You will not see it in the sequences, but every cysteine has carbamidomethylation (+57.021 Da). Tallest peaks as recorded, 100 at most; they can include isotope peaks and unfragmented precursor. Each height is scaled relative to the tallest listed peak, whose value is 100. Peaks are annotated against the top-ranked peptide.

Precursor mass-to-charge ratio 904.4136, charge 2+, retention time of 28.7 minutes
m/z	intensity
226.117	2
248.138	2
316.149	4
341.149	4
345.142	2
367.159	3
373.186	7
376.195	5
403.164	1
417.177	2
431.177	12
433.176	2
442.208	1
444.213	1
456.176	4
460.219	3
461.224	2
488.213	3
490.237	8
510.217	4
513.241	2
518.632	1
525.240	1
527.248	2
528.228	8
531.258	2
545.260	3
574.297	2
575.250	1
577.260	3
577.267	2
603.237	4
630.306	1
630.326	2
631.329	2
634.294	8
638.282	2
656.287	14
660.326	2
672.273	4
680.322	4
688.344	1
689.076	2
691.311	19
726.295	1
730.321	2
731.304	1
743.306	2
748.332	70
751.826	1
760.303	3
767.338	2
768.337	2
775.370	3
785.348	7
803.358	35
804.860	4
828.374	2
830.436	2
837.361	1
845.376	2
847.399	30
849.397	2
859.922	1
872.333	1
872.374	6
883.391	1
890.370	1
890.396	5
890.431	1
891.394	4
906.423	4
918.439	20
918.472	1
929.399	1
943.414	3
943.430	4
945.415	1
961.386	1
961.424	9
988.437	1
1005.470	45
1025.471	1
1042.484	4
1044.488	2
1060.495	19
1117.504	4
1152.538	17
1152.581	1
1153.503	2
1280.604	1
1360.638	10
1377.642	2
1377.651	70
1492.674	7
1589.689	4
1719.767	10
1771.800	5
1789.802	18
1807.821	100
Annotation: 226.117 -> int(PQ), 316.149 -> b3, 373.186 -> int(PQF), 376.195 -> y3, 431.177 -> b4, 456.176 -> int(DDPQ), 460.219 -> int(PQFS), 461.224 -> int(PQFS) M+1, 488.213 -> int(DPQF), 490.237 -> y4, 510.217 -> b5-H2O, 528.228 -> b5, 531.258 -> int(PQFSA), 577.267 -> y5, 630.326 -> int(PQFSAV), 631.329 -> int(PQFSAV) M+1, 634.294 -> y6, 638.282 -> b6-H2O, 656.287 -> b6, 680.322 -> y14-H2O^2, 691.311 -> y7, 730.321 -> y8-H2O, 731.304 -> y8-NH3, 748.332 -> y8, 785.348 -> b7-H2O, 803.358 -> b7, 847.399 -> y9, 872.374 -> b8-H2O, 890.396 -> b8, 891.394 -> b8 M+1, 918.439 -> y10, 943.414 -> b9-H2O, 961.424 -> b9, 988.437 -> y11-NH3, 1005.470 -> y11, 1042.484 -> b10-H2O, 1060.495 -> b10, 1152.538 -> y12, 1280.604 -> y13, 1377.651 -> y14, 1492.674 -> y15, 1589.689 -> y16-H2O, 1807.821 -> precursor
Hits:
1. SIDDPQFSAVGGGSNSNR [very high, 99%]
Modifications: none; Elemental formula: C73H114N24O30; Calculated mass: 1806.8133 Da; Precursor mass error: -0.3 ppm; Share of listed intensity explained: 79%; Backbone bonds with an ion: 13 of 17; Organism: Caulobacter vibrioides; Measured neutral mass: 1806.813 Da

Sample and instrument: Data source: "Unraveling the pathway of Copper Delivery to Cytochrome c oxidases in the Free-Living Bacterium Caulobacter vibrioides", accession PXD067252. The sample is from Caulobacter vibrioides NA1000. Sample conditions: strain: NA1000; material: whole cells. The proteins underwent trypsin digestion. Run on timsTOF Pro.